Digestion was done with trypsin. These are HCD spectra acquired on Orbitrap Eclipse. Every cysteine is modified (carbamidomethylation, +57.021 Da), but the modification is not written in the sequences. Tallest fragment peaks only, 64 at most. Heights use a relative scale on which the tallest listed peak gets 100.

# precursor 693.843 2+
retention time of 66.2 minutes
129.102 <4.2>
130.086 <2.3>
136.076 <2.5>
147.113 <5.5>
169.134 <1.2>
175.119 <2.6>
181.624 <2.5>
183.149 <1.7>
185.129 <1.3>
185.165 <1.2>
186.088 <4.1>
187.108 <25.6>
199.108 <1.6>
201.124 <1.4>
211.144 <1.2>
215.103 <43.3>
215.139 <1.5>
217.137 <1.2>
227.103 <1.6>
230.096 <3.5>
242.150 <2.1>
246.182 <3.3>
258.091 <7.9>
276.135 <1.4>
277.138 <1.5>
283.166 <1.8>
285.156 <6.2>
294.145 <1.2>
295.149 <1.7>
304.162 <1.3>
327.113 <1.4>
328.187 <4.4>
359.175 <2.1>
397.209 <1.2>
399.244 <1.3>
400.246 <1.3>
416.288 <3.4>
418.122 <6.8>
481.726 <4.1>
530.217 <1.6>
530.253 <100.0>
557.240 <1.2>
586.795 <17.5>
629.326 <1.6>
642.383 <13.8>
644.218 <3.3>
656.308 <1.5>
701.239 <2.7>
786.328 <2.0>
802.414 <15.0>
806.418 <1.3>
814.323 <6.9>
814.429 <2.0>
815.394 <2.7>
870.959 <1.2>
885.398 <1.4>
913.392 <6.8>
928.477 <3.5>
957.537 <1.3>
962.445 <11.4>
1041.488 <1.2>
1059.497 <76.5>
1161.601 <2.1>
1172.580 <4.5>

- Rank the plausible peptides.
  DVLPCCPEGLVK, probability 99%

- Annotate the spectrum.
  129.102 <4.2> [y1-H2O]
130.086 <2.3> [y1-NH3]
136.076 <2.5> [?]
147.113 <5.5> [y1]
169.134 <1.2> [?]
175.119 <2.6> [?]
181.624 <2.5> [?]
183.149 <1.7> [int. LP-CO]
185.129 <1.3> [?]
185.165 <1.2> [?]
186.088 <4.1> [?]
187.108 <25.6> [a2]
199.108 <1.6> [int. PE-CO]
201.124 <1.4> [?]
211.144 <1.2> [int. LP]
215.103 <43.3> [b2]
215.139 <1.5> [?]
217.137 <1.2> [?]
227.103 <1.6> [int. PE]
230.096 <3.5> [int. PC-CO]
242.150 <2.1> [?]
246.182 <3.3> [y2]
258.091 <7.9> [int. PC]
276.135 <1.4> [?]
277.138 <1.5> [?]
283.166 <1.8> [?]
285.156 <6.2> [?]
294.145 <1.2> [?]
295.149 <1.7> [?]
304.162 <1.3> [?]
327.113 <1.4> [?]
328.187 <4.4> [b3]
359.175 <2.1> [?]
397.209 <1.2> [int. PEGL]
399.244 <1.3> [?]
400.246 <1.3> [?]
416.288 <3.4> [y4]
418.122 <6.8> [int. PCC]
481.726 <4.1> [y8++]
530.217 <1.6> [?]
530.253 <100.0> [y9++]
557.240 <1.2> [?]
586.795 <17.5> [y10++]
629.326 <1.6> [?]
642.383 <13.8> [y6]
644.218 <3.3> [int. PCCPE]
656.308 <1.5> [?]
701.239 <2.7> [int. PCCPEG]
786.328 <2.0> [?]
802.414 <15.0> [y7]
806.418 <1.3> [?]
814.323 <6.9> [?]
814.429 <2.0> [?]
815.394 <2.7> [?]
870.959 <1.2> [?]
885.398 <1.4> [?]
913.392 <6.8> [?]
928.477 <3.5> [?]
957.537 <1.3> [?]
962.445 <11.4> [y8]
1041.488 <1.2> [y9-H2O]
1059.497 <76.5> [y9]
1161.601 <2.1> [?]
1172.580 <4.5> [y10]

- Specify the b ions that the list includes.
  b2 and b3.

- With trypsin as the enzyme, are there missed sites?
  The peptide contains none.

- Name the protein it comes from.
  RRP12-like protein (I79_003416, G3GZW7), residues 411 to 422 (other genes whose proteins hold it: 2).